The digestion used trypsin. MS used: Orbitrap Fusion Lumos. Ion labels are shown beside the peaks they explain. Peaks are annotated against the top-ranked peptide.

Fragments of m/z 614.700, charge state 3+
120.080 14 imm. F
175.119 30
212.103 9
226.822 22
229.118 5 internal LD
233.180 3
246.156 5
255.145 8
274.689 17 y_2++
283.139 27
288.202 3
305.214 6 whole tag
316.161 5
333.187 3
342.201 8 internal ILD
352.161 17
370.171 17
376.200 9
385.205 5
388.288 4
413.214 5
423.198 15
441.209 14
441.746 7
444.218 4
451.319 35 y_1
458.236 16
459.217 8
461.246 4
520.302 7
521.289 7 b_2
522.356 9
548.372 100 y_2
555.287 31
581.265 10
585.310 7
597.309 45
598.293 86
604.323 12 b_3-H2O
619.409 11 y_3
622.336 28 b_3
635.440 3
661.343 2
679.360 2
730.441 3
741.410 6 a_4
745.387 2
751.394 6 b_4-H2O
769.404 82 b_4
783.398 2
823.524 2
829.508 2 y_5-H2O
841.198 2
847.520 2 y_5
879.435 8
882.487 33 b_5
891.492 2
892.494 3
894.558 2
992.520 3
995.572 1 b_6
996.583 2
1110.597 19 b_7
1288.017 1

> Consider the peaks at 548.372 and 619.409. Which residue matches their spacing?
With a residue mass of 71.037, alanine (A) matches the gap of 71.037.

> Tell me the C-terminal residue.
K (lysine).

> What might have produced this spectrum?
[TMTpro]-SETFILDLAPK[TMTpro], probability 0.99

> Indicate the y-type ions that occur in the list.
y1, y2, y3 and y5.